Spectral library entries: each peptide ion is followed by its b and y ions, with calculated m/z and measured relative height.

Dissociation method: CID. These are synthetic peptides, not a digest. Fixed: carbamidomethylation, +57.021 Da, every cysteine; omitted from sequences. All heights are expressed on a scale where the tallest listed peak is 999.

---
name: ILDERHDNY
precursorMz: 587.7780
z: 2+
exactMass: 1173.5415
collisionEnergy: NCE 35
mzs: [182.081, 227.175, 296.124, 314.177, 342.202, 352.659, 382.706, 411.151, 417.180, 440.220, 471.245, 474.694, 497.241, 531.236, 548.210, 627.346, 704.311, 764.405, 833.354, 879.432, 948.381, 993.475, 1061.465]
intensities: [23, 168, 139, 1, 139, 11, 18, 33, 150, 267, 66, 567, 999, 626, 130, 150, 205, 275, 272, 511, 761, 23, 89]
label: ["y_1", "b_2", "y_2", "b_5^2", "b_3", "y_5^2", "b_6^2", "y_3", "y_6^2", "b_7^2", "b_4", "y_7^2", "b_8^2", "y_8^2", "y_4", "b_5", "y_5", "b_6", "y_6", "b_7", "y_7", "b_8", "y_8"]

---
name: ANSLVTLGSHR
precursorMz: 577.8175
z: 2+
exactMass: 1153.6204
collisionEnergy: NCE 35
mzs: [175.119, 186.087, 273.119, 285.161, 312.178, 335.685, 385.219, 386.203, 399.210, 441.761, 456.231, 485.272, 485.277, 542.299, 569.315, 586.320, 670.363, 699.404, 756.425, 769.432, 843.457, 882.516, 969.548, 980.516, 1083.591]
intensities: [30, 35, 80, 12, 46, 11, 29, 59, 133, 84, 628, 293, 293, 98, 650, 11, 999, 38, 16, 612, 11, 98, 86, 43, 2]
label: ["y_1", "b_2", "b_3", "y_5^2", "y_2", "y_6^2", "y_7^2", "b_4", "y_3", "y_8^2", "y_4", "b_5", "y_9^2", "y_10^2", "y_5", "b_6", "y_6", "b_7", "b_8", "y_7", "b_9", "y_8", "y_9", "b_10", "y_10"]

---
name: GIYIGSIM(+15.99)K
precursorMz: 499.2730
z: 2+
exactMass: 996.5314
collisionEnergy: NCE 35
mzs: [147.113, 171.113, 276.147, 294.148, 334.176, 407.232, 414.220, 447.260, 470.762, 494.264, 504.282, 551.286, 591.314, 664.370, 704.398, 827.433, 851.433, 940.517]
intensities: [17, 88, 7, 38, 428, 34, 875, 415, 63, 58, 7, 999, 23, 419, 14, 502, 81, 2]
label: ["y_1", "b_2", "y_5^2", "y_2", "b_3", "y_3", "y_7^2", "b_4", "y_8^2", "y_4", "b_5", "y_5", "b_6", "y_6", "b_7", "y_7", "b_8", "y_8"]

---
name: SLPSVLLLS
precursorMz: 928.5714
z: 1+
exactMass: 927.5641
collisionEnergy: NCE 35
mzs: [298.176, 332.218, 385.208, 445.302, 484.277, 544.370, 597.361, 631.403, 710.445, 728.455, 823.529, 841.539]
intensities: [1, 1, 2, 11, 21, 4, 43, 5, 219, 999, 389, 8]
label: ["b_3", "y_3", "b_4", "y_4", "b_5", "y_5", "b_6", "y_6", "b_7", "y_7", "b_8", "y_8"]

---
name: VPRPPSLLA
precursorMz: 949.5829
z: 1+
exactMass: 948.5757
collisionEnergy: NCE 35
mzs: [316.223, 353.230, 403.255, 450.282, 500.308, 547.335, 597.361, 634.367, 747.451, 753.462, 850.515, 860.535]
intensities: [4, 236, 8, 5, 56, 9, 999, 38, 160, 460, 70, 802]
label: ["y_3", "b_3", "y_4", "b_4", "y_5", "b_5", "y_6", "b_6", "b_7", "y_7", "y_8", "b_8"]

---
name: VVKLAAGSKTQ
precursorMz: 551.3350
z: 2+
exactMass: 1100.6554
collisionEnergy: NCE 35
mzs: [199.144, 248.124, 256.184, 296.158, 320.213, 327.239, 331.677, 376.219, 388.219, 427.777, 440.323, 452.267, 463.251, 478.300, 501.801, 511.360, 520.273, 582.397, 591.310, 639.419, 662.347, 726.451, 775.431, 854.546, 903.526, 955.594, 1002.594]
intensities: [33, 89, 7, 10, 1, 100, 2, 70, 5, 6, 496, 999, 95, 132, 139, 330, 529, 296, 561, 57, 926, 60, 607, 194, 140, 144, 5]
label: ["b_2", "y_2", "b_5^2", "y_6^2", "b_7^2", "b_3", "y_7^2", "y_3", "y_8^2", "b_9^2", "b_4", "y_9^2", "y_4", "b_10^2", "y_10^2", "b_5", "y_5", "b_6", "y_6", "b_7", "y_7", "b_8", "y_8", "b_9", "y_9", "b_10", "y_10"]

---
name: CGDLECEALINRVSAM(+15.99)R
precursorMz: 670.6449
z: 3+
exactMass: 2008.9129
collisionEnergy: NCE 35
mzs: [197.099, 218.059, 290.150, 322.154, 333.086, 368.200, 393.191, 425.222, 446.170, 480.223, 481.764, 538.306, 573.824, 575.213, 579.292, 638.346, 718.361, 735.244, 735.393, 765.856, 782.882, 809.372, 839.424, 849.436, 896.938, 918.408, 925.448, 935.323, 962.520, 1048.407, 1075.604, 1161.491]
intensities: [2, 41, 5, 8, 285, 10, 29, 90, 67, 40, 140, 129, 207, 96, 51, 234, 639, 32, 32, 16, 999, 2, 592, 12, 529, 26, 210, 17, 6, 11, 5, 12]
label: ["y_3^2", "b_2", "y_5^2", "y_2", "b_3", "y_6^2", "y_3", "y_7^2", "b_4", "y_4", "y_8^2", "y_9^2", "y_10^2", "b_5", "y_5", "y_11^2", "y_12^2", "b_6", "y_6", "b_13^2", "y_13^2", "b_14^2", "y_14^2", "y_7", "y_15^2", "b_16^2", "y_16^2", "b_8", "y_8", "b_9", "y_9", "b_10"]

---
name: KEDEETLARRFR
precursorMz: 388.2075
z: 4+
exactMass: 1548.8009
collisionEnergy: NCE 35
mzs: [160.101, 175.119, 187.090, 212.135, 235.814, 239.648, 251.611, 258.145, 273.508, 307.191, 316.132, 317.698, 322.187, 350.205, 353.217, 358.180, 366.656, 373.172, 393.219, 409.759, 410.214, 423.198, 431.562, 458.717, 460.283, 474.576, 478.288, 502.214, 524.804, 536.767, 589.325, 631.257, 634.390, 646.839, 688.352, 732.305, 845.389]
intensities: [1, 16, 7, 2, 4, 15, 2, 7, 22, 877, 3, 7, 10, 327, 49, 12, 11, 98, 165, 93, 45, 2, 463, 4, 149, 999, 59, 30, 45, 1, 29, 22, 2, 30, 1, 2, 1]
label: ["y_3^3", "y_1", "b_3^2", "y_4^3", "y_5^3", "y_3^2", "b_4^2", "b_2", "y_6^3", "y_7^3", "b_5^2", "y_4^2", "y_2", "y_8^3", "y_5^2", "b_9^3", "b_6^2", "b_3", "y_9^3", "y_6^2", "b_10^3", "b_7^2", "y_10^3", "b_8^2", "y_7^2", "y_11^3", "y_3", "b_4", "y_8^2", "b_9^2", "y_9^2", "b_5", "y_4", "y_10^2", "b_11^2", "b_6", "b_7"]

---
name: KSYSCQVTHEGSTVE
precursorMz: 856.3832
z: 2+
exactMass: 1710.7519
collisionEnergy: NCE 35
mzs: [247.129, 348.177, 379.198, 427.197, 430.193, 435.209, 466.230, 492.230, 546.251, 610.772, 621.273, 626.260, 639.283, 667.288, 682.799, 733.322, 748.820, 754.319, 758.332, 782.857, 792.336, 859.379, 954.435, 958.448, 1086.506, 1091.494, 1220.536, 1246.537, 1277.558, 1333.569, 1364.590, 1465.638, 1496.632, 1564.706, 1583.664]
intensities: [5, 6, 9, 1, 15, 10, 21, 14, 24, 134, 74, 34, 161, 11, 176, 237, 8, 74, 231, 999, 52, 7, 176, 72, 31, 287, 238, 52, 66, 74, 40, 11, 54, 2, 94]
label: ["y_2", "y_3", "b_3", "b_7^2", "y_8^2", "y_4", "b_4", "y_5", "b_9^2", "b_10^2", "y_6", "b_5", "b_11^2", "y_12^2", "b_12^2", "b_13^2", "y_13^2", "b_6", "y_7", "b_14^2", "y_14^2", "y_8", "b_8", "y_9", "y_10", "b_9", "b_10", "y_11", "b_11", "y_12", "b_12", "b_13", "y_13", "b_14", "y_14"]

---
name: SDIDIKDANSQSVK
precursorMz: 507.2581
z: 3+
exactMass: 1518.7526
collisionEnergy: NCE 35
mzs: [147.113, 167.110, 203.066, 231.140, 246.181, 274.656, 316.150, 331.677, 333.213, 336.682, 367.196, 394.195, 424.709, 429.714, 431.177, 461.272, 486.735, 488.757, 530.251, 544.261, 545.299, 548.304, 594.281, 602.812, 637.797, 659.354, 662.347, 672.356, 687.331, 716.868, 733.384, 787.383, 848.411, 858.420, 972.463, 976.506, 1059.495]
intensities: [7, 1, 139, 2, 4, 3, 73, 37, 9, 6, 16, 13, 12, 55, 56, 22, 56, 187, 11, 34, 212, 52, 76, 745, 17, 999, 52, 14, 31, 81, 10, 57, 21, 12, 2, 1, 2]
label: ["y_1", "y_3^2", "b_2", "y_4^2", "y_2", "y_5^2", "b_3", "y_6^2", "y_3", "b_6^2", "y_7^2", "b_7^2", "y_8^2", "b_8^2", "b_4", "y_4", "b_9^2", "y_9^2", "b_10^2", "b_5", "y_10^2", "y_5", "b_11^2", "y_11^2", "b_12^2", "y_12^2", "y_6", "b_6", "b_13^2", "y_13^2", "y_7", "b_7", "y_8", "b_8", "b_9", "y_9", "b_10"]

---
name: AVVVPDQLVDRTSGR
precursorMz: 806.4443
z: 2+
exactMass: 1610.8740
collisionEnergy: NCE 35
mzs: [232.140, 270.181, 319.172, 369.250, 395.712, 420.220, 452.254, 466.302, 516.283, 573.797, 576.321, 581.329, 622.323, 647.362, 671.857, 691.348, 709.388, 719.388, 721.392, 770.926, 790.417, 822.472, 903.501, 921.540, 1031.559, 1036.567, 1146.586, 1192.668, 1243.639, 1293.716, 1342.707, 1380.748, 1437.770, 1441.776]
intensities: [3, 102, 21, 33, 6, 277, 3, 7, 999, 12, 492, 13, 272, 1, 119, 26, 11, 2, 101, 17, 6, 38, 12, 23, 73, 136, 11, 35, 121, 9, 7, 6, 33, 1]
label: ["y_2", "b_3", "y_3", "b_4", "y_7^2", "y_4", "y_8^2", "b_5", "y_9^2", "y_10^2", "y_5", "b_6", "y_11^2", "b_12^2", "y_12^2", "y_6", "b_7", "b_14^2", "y_13^2", "y_14^2", "y_7", "b_8", "y_8", "b_9", "y_9", "b_10", "y_10", "b_11", "y_11", "b_12", "y_12", "b_13", "b_14", "y_13"]

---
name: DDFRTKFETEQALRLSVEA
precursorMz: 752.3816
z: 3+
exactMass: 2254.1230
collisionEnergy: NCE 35
mzs: [219.098, 231.061, 318.143, 318.166, 337.695, 378.130, 382.190, 394.237, 405.198, 518.282, 520.246, 534.231, 558.306, 635.278, 635.291, 674.383, 699.320, 734.839, 763.373, 787.467, 791.381, 810.933, 858.504, 861.457, 869.431, 910.442, 925.973, 939.508, 969.489, 986.563, 1019.024, 1039.484, 1070.555, 1083.545, 1115.605, 1140.532, 1216.653, 1269.575, 1345.696, 1397.633, 1492.764]
intensities: [10, 10, 37, 37, 9, 22, 21, 13, 38, 38, 91, 106, 48, 279, 279, 556, 532, 947, 69, 175, 100, 71, 202, 88, 287, 225, 176, 65, 431, 208, 999, 66, 14, 168, 93, 135, 36, 47, 4, 2, 1]
label: ["y_2", "b_2", "b_5^2", "y_3", "y_6^2", "b_3", "b_6^2", "y_7^2", "y_4", "y_5", "b_8^2", "b_4", "y_10^2", "b_5", "b_10^2", "y_6", "b_11^2", "b_12^2", "b_6", "y_7", "b_13^2", "y_14^2", "y_8", "y_15^2", "b_14^2", "b_7", "b_15^2", "y_16^2", "b_16^2", "y_9", "b_17^2", "b_8", "y_18^2", "b_18^2", "y_10", "b_9", "y_11", "b_10", "y_12", "b_11", "y_13"]

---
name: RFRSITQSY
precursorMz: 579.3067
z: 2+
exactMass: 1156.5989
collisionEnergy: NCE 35
mzs: [182.081, 269.113, 274.159, 304.177, 381.224, 397.172, 427.722, 445.254, 460.278, 488.770, 498.219, 501.256, 547.310, 611.304, 660.394, 698.336, 761.442, 854.437, 889.500, 976.532, 1001.505]
intensities: [89, 92, 14, 18, 38, 22, 18, 192, 81, 268, 999, 25, 300, 10, 28, 17, 22, 13, 38, 51, 49]
label: ["y_1", "y_2", "b_4^2", "b_2", "b_6^2", "y_3", "y_7^2", "b_7^2", "b_3", "b_8^2", "y_4", "y_8^2", "b_4", "y_5", "b_5", "y_6", "b_6", "y_7", "b_7", "b_8", "y_8"]

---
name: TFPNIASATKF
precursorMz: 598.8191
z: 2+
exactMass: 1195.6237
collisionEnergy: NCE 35
mzs: [166.086, 249.123, 277.153, 294.181, 346.176, 369.213, 395.229, 426.235, 460.219, 466.266, 474.761, 516.280, 548.295, 553.298, 573.303, 624.335, 644.340, 731.372, 737.419, 802.409, 851.462, 903.457, 948.515, 1031.552, 1095.583]
intensities: [1, 110, 3, 29, 2, 1, 11, 1, 7, 42, 999, 30, 11, 44, 44, 53, 47, 14, 19, 11, 14, 42, 494, 44, 1]
label: ["y_1", "b_2", "y_5^2", "y_2", "b_3", "y_7^2", "y_3", "y_8^2", "b_4", "y_4", "y_9^2", "b_10^2", "y_10^2", "y_5", "b_5", "y_6", "b_6", "b_7", "y_7", "b_8", "y_8", "b_9", "y_9", "b_10", "y_10"]